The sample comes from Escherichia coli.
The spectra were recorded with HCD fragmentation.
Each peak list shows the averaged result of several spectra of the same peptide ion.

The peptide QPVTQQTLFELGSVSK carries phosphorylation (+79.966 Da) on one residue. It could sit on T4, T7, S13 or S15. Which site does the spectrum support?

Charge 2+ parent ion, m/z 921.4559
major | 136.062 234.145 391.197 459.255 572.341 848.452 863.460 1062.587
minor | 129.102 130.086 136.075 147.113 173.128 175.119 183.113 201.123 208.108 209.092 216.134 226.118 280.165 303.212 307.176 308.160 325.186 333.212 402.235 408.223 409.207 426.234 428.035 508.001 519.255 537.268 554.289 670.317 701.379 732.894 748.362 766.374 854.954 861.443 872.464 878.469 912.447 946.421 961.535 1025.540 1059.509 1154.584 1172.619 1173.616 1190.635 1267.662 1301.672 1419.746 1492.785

Evidence: y2 at 234.145 and y3 at 333.212. Fits S13. Does not fit S15. Supporting ion data: y6 at 670.317, y8 at 946.421 and y9 at 1059.509. Fit: S13, not T7. Checked against b4 at 426.234, y6 at 670.317 and y8 at 946.421: S13 fits, no fit for T4. QPVTQQTLFELGS(ph)VSK, modified at S13.

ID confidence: confident
Peaks accounted for:
147.113 y1
234.145 y2
333.212 y3
670.317 y6
946.421 y8
1059.509 y9
226.118 b2
325.186 b3
426.234 b4
554.289 b5
129.102 y1-H2O
130.086 y1-NH3
216.134 y2-H2O
402.235 y4-H3PO4
459.255 y5-H3PO4
572.341 y6-H3PO4
701.379 y7-H3PO4
848.452 y8-H3PO4
961.535 y9-H3PO4
1062.587 y10-H3PO4
1190.635 y11-H3PO4
1419.746 y13-H3PO4
208.108 b2-H2O
209.092 b2-NH3
307.176 b3-H2O
308.160 b3-NH3
408.223 b4-H2O
409.207 b4-NH3
537.268 b5-NH3
766.374 b7-NH3
878.469 b8-H2O
1025.540 b9-H2O
1154.584 b10-H2O
1267.662 b11-H2O
872.464 precursor-H3PO4²⁺
912.447 precursor-H2O²⁺
173.128 internal VT-CO
183.113 internal VT-H2O
201.123 internal VT